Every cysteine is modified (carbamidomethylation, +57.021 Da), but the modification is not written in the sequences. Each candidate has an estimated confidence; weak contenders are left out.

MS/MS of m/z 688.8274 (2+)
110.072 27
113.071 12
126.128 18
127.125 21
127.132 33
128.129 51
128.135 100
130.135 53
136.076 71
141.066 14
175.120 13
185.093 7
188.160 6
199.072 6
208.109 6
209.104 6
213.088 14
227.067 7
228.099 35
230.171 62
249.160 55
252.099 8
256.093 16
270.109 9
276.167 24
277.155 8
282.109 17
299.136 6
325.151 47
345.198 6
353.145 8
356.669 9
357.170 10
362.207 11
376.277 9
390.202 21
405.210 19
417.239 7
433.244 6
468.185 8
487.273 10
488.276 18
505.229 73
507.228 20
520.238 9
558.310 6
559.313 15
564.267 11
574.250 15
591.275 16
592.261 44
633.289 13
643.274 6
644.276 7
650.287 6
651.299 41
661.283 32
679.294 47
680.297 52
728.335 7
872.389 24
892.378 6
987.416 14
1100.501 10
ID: YIIN(deam)GSHAN(deam)ETR [almost certain, 99%]
Mods: deamidation on N4 and deamidation on N9
Elemental formula: C58H89N17O22
Mass error: +2.5 ppm
Intensity explained: 23%
Bonds covered: 9 of 11
Source protein: Embigin (Emb, P21995)
Position in protein: 213-224
Organism: Mus musculus
Precursor neutral mass: 1375.640 Da
Order not shown by the fragments: Y1-I2, G5-S6
Explained peaks: imm(H) 110.072, imm(Y) 136.076, y1 175.120, a2 249.160, y2 276.167, b2 277.155, y3 405.210, y4 520.238, y5-17 574.250, y5 591.275, y6 728.335, y8 872.389, y9 987.416, y10 1100.501

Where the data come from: Organism(s): Mus musculus. Sample conditions: strain: C57BL/6J; material: pancreatic islets.